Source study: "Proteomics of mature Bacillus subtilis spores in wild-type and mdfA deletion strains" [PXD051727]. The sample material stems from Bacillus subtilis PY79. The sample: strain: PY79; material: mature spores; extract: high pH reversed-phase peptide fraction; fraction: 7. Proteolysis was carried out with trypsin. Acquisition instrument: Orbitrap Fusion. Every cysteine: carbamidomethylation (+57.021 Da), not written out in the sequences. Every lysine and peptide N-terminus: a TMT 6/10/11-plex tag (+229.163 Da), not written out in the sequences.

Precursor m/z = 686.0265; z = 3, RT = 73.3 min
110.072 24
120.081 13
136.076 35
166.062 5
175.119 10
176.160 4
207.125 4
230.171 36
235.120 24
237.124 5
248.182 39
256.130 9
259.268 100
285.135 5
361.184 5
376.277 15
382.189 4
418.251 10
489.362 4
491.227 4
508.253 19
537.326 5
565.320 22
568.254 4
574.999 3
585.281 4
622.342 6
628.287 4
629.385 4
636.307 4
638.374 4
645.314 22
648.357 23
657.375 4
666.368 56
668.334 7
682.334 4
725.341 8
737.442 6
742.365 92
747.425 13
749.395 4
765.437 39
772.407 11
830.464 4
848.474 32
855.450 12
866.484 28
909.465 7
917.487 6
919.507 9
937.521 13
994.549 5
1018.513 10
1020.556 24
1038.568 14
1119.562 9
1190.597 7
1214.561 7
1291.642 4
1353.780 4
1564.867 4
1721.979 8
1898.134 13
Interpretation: STFTVTATYIPHFGER
Assignment confidence: very high, 99%
Modifications: only the fixed ones | Calculated monoisotopic mass: 2055.0628 Da | Matched intensity: 69% | Backbone bonds with an ion: 13 of 15 | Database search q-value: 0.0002 | Source protein: D-3-phosphoglycerate dehydrogenase (serA, P35136) | Position in protein: 420-435 | Organism: Bacillus subtilis
Peaks accounted for: imm H (110.072) | imm F (120.081) | imm Y (136.076) | y1 (175.119) | internal-PH-CO (207.125) | whole tag (230.171) | internal-PH (235.120) | internal-HF (285.135) | y3 (361.184) | internal-PHF (382.189) | b2 (418.251) | y4-NH3 (491.227) | y4 (508.253) | a3 (537.326) | b3 (565.320) | internal-PHFGE (568.254) | y5-NH3 (628.287) | a4 (638.374) | y5 (645.314) | b4-H2O (648.357) | b4 (666.368) | y6-NH3 (725.341) | a5 (737.442) | y6 (742.365) | b5-H2O (747.425) | b5 (765.437) | b6-H2O (848.474) | y7 (855.450) | b6 (866.484) | b7-H2O (919.507) | b7 (937.521) | y8 (1018.513) | b8-H2O (1020.556) | b8 (1038.568) | y9 (1119.562) | y10 (1190.597) | y11 (1291.642)